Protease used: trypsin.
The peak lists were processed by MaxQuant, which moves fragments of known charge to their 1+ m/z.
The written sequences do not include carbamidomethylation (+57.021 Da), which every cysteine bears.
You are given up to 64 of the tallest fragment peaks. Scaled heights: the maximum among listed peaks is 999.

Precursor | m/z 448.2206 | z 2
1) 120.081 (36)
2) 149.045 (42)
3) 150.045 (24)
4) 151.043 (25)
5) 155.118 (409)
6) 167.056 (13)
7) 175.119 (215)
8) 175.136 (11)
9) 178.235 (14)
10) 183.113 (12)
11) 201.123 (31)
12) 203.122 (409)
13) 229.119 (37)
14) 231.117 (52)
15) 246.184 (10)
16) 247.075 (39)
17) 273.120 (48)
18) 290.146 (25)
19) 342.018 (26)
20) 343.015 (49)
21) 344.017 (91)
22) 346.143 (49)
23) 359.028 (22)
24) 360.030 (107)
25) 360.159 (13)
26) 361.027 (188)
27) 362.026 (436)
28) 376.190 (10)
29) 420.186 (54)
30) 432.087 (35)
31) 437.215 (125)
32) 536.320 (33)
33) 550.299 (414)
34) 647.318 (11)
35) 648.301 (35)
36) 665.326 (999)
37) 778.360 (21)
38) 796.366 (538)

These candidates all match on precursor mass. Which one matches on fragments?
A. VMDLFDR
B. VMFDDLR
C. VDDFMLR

A, namely VMDLFDR.

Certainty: almost certain, 99%
Ions assigned: 120.081 [immonium F]; 175.119 [y_1+]; 201.123 [internal DL-CO]; 203.122 [a_2+]; 229.119 [internal DL]; 231.117 [b_2+]; 247.075 [internal MD]; 273.120 [y_2-NH3+]; 290.146 [y_2+]; 346.143 [b_3+]; 360.159 [internal MDL]; 376.190 [internal DLF]; 420.186 [y_3-NH3+]; 437.215 [y_3+]; 550.299 [y_4+]; 647.318 [y_5-H2O+]; 648.301 [y_5-NH3+]; 665.326 [y_5+]; 778.360 [y_6-H2O+]; 796.366 [y_6+]